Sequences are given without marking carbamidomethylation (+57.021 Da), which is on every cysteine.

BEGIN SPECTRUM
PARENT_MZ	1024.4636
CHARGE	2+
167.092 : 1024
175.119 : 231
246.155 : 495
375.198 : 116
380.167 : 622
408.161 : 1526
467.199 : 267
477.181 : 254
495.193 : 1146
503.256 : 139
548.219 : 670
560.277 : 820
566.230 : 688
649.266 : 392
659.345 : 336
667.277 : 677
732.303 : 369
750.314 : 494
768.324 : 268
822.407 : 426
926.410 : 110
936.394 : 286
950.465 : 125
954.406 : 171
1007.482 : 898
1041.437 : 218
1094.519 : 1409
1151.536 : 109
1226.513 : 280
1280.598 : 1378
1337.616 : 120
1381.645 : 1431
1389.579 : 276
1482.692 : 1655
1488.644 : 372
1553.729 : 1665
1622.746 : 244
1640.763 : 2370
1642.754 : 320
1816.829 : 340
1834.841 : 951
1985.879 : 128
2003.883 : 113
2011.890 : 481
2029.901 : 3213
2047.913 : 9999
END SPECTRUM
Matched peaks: 175.119 y1+; 495.193 b4+; 566.230 b5+; 1226.513 b10+; 477.181 b4-H2O+; 548.219 b5-H2O+; 467.199 a4+
Candidate: MEAYASRPCCVLRM[+15.9949]MR selected as M+1
Match confidence: strong
Formula: C82H139N27O24S5
Calculated monoisotopic mass: 2045.9090 Da
Explained intensity: 9%
Bonds covered: 4 of 15
Residues the ladder does not order: M1-Y4, S6-C10, V11-M15

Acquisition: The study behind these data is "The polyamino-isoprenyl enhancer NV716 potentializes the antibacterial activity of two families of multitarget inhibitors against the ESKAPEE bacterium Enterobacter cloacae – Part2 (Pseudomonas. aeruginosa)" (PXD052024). Sample species: Pseudomonas aeruginosa BWHPSA046. Sample conditions: strain: PAO1; material: total cell lysate; extract: streptavidin enrichment of desthiobiotin-clicked proteins. Proteins were cut into peptides with trypsin. The mass spectrometer used for acquisition was Q Exactive Plus. Processing: isotope clusters collapsed and converted to charge 1; other peaks left as measured.